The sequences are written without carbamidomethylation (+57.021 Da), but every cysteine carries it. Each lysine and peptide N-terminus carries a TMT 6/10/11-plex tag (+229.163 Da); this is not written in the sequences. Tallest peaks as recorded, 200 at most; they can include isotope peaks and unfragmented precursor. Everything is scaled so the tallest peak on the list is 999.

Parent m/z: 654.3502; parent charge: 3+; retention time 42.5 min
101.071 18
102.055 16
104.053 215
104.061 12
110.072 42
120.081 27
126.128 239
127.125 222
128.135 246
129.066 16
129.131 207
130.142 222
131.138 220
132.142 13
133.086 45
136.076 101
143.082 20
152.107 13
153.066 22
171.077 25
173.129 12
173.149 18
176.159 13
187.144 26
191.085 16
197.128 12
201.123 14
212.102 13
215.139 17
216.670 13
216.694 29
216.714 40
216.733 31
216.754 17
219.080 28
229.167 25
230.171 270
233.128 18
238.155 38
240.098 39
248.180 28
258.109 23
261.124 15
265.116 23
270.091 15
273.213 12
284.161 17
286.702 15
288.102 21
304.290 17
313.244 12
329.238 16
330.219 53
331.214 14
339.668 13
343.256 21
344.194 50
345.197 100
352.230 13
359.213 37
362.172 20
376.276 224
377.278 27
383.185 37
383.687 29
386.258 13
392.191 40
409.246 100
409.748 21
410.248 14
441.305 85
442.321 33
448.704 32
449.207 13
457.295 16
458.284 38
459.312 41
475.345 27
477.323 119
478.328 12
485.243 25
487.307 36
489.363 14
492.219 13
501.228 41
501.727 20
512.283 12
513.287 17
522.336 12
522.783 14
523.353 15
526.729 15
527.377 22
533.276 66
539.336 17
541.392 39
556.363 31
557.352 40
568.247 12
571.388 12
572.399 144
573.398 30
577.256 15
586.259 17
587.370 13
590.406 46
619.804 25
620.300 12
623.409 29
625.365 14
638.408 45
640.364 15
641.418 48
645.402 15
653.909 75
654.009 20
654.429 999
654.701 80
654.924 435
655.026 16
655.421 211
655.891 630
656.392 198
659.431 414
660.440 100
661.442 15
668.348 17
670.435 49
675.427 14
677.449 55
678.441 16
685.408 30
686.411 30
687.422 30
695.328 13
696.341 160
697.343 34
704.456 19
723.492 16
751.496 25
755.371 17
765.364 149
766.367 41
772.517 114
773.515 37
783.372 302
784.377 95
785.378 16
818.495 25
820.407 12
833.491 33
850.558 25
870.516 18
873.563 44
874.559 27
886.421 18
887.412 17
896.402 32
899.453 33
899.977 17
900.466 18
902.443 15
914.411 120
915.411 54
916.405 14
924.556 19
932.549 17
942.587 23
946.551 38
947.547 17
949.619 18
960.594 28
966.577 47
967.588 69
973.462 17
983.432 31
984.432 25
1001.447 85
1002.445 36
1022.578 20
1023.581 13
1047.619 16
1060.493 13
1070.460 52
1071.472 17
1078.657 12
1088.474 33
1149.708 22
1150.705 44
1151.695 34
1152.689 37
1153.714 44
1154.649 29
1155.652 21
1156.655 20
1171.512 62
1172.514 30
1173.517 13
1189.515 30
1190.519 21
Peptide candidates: not identified
Precursor neutral mass: 1960.029 Da

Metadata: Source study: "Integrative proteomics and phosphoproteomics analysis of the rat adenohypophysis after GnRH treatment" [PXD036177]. Sample from Rattus norvegicus. Sample conditions: material: adenohypophysis; multiplexed conditions: negative control and GnRH (gonadorelin) treated. The sample was digested using trypsin. Spectra were recorded on Q Exactive HF using HCD fragmentation.